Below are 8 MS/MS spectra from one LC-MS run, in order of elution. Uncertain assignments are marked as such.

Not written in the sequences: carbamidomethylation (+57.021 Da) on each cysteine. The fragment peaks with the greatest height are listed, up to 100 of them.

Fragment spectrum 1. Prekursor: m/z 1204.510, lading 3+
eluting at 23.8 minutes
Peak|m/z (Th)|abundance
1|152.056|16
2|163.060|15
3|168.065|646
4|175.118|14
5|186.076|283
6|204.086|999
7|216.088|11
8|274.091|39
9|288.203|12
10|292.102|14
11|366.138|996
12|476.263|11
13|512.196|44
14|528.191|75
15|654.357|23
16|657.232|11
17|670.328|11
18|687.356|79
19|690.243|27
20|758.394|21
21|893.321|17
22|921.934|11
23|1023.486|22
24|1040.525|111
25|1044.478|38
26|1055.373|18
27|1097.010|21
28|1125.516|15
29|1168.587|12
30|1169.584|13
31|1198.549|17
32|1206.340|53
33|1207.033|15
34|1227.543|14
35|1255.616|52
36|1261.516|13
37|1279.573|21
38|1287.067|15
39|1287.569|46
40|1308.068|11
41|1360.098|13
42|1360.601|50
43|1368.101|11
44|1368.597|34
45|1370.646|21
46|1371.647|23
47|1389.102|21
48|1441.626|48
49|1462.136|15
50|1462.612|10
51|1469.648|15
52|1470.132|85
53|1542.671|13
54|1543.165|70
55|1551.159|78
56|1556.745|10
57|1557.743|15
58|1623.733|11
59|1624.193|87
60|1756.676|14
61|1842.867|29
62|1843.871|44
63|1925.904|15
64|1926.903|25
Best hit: NATSVDSGAPGGAAPGGPGFR carrying about 1769 Da of N-glycan of unsettled composition (90%)
Neutral mass: 3610.508 Da
Ions assigned:
168.065,ox HexNAc-2H2O
175.118,y(1)+
186.076,ox HexNAc-H2O
204.086,ox HexNAc
366.138,ox HexHexNAc
476.263,y(4)+
512.196,ox HexHexNAcFuc
528.191,ox Hex2HexNAc
670.328,y(7)-NH3+
687.356,y(7)+
758.394,y(8)+
921.934,Y0++
1040.525,y(12)+
1168.587,y(14)+
1169.584,y(14)+ iso1
1255.616,y(15)+
1287.067,Y4++
1368.101,Y5++
1368.597,Y5++ iso1
1370.646,y(16)+
1371.647,y(16)+ iso1
1556.745,y(18)+
1557.743,y(18)+ iso1
1842.867,Y0+
1843.871,Y0+ iso1

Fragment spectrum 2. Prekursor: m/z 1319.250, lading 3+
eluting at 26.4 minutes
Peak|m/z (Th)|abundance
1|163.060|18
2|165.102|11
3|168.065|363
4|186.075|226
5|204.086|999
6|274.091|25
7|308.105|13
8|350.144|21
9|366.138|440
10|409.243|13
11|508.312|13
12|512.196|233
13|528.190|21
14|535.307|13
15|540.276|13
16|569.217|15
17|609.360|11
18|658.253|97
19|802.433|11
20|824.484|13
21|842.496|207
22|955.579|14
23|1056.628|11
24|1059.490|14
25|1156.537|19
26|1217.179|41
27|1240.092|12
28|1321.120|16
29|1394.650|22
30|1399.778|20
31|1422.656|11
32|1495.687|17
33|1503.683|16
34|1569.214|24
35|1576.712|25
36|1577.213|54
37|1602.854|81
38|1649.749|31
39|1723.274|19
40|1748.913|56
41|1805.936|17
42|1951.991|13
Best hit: ASNATLPPITVTSK carrying about 2556 Da of N-glycan of unsettled composition (90%)
Neutral mass: 3954.728 Da
Ions assigned:
168.065,ox HexNAc-2H2O
186.075,ox HexNAc-H2O
204.086,ox HexNAc
366.138,ox HexHexNAc
409.243,internal TLPP
508.312,internal PPITV
528.190,ox Hex2HexNAc
535.307,y(5)+
540.276,b(6)-H2O+
609.360,internal PPITVT
824.484,y(8)-H2O+
842.496,y(8)+
955.579,y(9)+
1056.628,y(10)+
1399.778,Y0+
1602.854,Y1+
1805.936,Y2+

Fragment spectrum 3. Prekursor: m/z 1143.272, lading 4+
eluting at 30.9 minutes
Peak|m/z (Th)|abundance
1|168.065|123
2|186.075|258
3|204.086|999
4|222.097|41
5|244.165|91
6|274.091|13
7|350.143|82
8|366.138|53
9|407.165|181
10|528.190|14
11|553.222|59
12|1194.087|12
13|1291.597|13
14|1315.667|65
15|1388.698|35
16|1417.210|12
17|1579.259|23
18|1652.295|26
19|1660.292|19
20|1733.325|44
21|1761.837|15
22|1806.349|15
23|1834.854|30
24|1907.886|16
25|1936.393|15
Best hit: unassigned
Neutral mass: 4569.059 Da

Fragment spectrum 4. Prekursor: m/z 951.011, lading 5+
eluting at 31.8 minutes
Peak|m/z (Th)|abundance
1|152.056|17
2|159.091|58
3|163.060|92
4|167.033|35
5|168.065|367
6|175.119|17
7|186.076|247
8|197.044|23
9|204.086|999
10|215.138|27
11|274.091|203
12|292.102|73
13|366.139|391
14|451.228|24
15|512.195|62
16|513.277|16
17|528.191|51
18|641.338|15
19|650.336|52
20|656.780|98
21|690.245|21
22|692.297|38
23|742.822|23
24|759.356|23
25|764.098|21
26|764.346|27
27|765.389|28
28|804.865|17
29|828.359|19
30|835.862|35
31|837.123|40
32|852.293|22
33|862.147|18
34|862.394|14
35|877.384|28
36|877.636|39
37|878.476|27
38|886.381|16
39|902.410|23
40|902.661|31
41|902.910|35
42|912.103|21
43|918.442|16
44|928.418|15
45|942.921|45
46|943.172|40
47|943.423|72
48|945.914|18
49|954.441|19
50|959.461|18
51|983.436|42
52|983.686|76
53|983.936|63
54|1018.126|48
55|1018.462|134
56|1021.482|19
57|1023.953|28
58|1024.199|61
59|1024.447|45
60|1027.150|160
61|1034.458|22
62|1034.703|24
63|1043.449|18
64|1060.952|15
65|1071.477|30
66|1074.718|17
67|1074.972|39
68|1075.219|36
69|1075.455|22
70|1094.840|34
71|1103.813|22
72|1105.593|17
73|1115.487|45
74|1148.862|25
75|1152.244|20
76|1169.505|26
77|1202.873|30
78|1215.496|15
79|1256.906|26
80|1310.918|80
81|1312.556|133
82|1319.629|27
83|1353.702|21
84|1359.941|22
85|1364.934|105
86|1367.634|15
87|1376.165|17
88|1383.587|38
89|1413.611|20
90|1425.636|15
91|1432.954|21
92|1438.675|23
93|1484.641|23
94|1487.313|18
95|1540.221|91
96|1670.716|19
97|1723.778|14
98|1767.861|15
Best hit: AEIHGGSLINLTWTAPGDDYDHGTAHK plus an N-glycan near 1874 Da; its composition is open, taking the precursor as the M+1 isotope peak (90%)
Neutral mass: 4750.019 Da
Ions assigned:
159.091,imm(W)
168.065,ox HexNAc-2H2O
186.076,ox HexNAc-H2O
204.086,ox HexNAc
215.138,internal LT
366.139,ox HexHexNAc
451.228,b(4)+
512.195,ox HexHexNAcFuc
513.277,y(5)+
528.191,ox Hex2HexNAc
650.336,y(6)+
656.780,y(12)++
692.297,y(13)++
742.822,y(14)++
765.389,b(8)+
835.862,y(15)++
877.384,y(16)-H2O++
878.476,b(9)+
886.381,y(16)++
902.410,Y4++++
902.661,Y4++++ iso1
902.910,Y4++++ iso2
928.418,y(8)+
942.921,y(17)++
943.423,y(17)++ iso1
959.461,Y0+++
1027.150,Y1+++
1043.449,y(9)+
1094.840,Y2+++
1105.593,b(11)+
1148.862,Y3+++
1202.873,Y4+++
1215.496,y(11)+
1256.906,Y5+++
1312.556,y(12)+
1383.587,y(13)+
1438.675,Y0++
1484.641,y(14)+
1540.221,Y1++
1670.716,y(15)+

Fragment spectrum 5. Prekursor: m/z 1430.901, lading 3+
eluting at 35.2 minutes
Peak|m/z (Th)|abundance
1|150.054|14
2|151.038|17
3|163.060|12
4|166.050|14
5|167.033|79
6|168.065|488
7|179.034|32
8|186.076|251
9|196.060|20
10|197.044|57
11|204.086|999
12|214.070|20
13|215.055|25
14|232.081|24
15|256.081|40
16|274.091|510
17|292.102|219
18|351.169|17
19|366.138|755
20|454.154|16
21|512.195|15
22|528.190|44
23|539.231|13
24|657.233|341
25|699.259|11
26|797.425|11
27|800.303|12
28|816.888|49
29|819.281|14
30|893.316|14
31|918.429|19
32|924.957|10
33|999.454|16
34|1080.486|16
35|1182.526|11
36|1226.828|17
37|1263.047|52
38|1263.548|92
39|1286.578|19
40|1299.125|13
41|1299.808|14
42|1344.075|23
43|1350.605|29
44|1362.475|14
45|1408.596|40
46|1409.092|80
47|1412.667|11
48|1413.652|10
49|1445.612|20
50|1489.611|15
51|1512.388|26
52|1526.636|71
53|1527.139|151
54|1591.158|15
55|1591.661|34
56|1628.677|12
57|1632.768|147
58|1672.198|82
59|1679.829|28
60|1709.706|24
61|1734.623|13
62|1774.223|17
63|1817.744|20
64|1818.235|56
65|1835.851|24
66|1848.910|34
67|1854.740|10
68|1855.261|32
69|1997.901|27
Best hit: no peptide assigned
Neutral mass: 4289.681 Da

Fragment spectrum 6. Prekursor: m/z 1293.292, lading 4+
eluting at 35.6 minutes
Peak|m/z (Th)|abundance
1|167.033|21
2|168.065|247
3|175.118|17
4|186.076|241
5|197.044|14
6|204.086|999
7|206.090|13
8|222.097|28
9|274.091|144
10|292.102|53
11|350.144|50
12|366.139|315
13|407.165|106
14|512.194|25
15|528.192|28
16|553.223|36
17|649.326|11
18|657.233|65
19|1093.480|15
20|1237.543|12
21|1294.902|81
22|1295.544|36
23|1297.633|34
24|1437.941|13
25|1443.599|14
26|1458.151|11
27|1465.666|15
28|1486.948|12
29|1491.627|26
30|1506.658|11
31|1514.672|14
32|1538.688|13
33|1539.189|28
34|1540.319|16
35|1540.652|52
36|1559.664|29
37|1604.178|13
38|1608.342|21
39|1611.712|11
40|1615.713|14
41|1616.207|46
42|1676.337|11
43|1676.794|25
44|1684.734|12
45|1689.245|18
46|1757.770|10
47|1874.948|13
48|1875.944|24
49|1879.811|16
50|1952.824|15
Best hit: none found
Neutral mass: 5169.139 Da

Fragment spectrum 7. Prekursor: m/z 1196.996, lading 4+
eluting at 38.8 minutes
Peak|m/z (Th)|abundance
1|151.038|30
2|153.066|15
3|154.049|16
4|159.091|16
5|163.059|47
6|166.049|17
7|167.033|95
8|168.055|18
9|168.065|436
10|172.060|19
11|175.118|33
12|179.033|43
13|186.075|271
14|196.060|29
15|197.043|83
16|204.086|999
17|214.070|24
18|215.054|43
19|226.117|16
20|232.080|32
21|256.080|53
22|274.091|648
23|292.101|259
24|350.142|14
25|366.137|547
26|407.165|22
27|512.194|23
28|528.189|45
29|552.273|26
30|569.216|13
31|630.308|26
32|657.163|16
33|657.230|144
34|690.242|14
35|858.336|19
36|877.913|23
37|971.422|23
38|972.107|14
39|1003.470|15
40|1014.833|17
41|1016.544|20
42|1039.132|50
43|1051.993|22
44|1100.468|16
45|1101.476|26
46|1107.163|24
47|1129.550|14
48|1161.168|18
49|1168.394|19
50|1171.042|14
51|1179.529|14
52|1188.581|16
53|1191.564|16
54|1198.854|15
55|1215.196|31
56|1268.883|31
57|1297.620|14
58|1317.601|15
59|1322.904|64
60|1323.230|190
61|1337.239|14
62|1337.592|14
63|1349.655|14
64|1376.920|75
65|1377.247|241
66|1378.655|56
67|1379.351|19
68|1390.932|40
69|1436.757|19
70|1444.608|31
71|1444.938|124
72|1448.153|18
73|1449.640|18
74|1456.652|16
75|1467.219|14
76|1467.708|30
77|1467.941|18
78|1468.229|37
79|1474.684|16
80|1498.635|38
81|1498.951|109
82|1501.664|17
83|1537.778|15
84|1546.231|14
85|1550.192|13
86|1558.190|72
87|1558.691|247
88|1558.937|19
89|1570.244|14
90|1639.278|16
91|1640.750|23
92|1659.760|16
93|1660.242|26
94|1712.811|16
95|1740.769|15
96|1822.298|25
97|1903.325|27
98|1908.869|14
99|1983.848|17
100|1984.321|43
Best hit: DAQQDYHLEYAMENSTHTIIEFTR plus an N-glycan near 1873 Da; its composition is open (90%)
Neutral mass: 4783.955 Da
Ions assigned:
168.065,ox HexNAc-2H2O
175.118,y(1)+
186.075,ox HexNAc-H2O
204.086,ox HexNAc
274.091,ox NeuAc-H2O
292.101,ox NeuAc
366.137,ox HexHexNAc
528.189,ox Hex2HexNAc
552.273,y(4)+
657.230,ox HexHexNAcNeuAc
858.336,b(7)+
971.422,b(8)+
1016.544,y(8)+
1039.132,Y1+++
1100.468,b(9)+
1268.883,Y5+++
1456.652,Y0++
1558.190,Y1++
1558.691,Y1++ iso1
1659.760,Y2++
1740.769,Y3++

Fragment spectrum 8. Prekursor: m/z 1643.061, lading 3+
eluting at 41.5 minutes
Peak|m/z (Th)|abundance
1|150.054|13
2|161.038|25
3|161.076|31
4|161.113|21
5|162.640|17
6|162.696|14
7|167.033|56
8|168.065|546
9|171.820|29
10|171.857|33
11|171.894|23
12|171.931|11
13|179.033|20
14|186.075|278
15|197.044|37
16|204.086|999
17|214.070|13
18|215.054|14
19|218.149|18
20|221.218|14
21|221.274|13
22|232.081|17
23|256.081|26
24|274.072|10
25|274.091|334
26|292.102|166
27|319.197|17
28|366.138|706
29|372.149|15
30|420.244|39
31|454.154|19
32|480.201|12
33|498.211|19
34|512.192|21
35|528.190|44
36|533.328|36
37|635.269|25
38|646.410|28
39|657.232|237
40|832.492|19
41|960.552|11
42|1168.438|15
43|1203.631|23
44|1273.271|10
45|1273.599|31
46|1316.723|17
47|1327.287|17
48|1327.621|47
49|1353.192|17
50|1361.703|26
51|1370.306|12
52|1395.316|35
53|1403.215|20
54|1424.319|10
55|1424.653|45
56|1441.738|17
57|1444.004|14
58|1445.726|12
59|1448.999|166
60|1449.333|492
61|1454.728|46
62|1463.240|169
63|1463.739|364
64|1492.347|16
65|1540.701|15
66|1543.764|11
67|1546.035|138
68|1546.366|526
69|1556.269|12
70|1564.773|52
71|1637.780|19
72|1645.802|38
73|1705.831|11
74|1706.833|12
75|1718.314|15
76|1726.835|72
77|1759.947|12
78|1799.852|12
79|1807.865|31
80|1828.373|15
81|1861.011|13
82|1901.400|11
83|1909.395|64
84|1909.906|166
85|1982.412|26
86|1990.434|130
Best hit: not identified
Neutral mass: 4926.161 Da

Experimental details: The digesting enzyme was trypsin. Peptides were fragmented with HCD.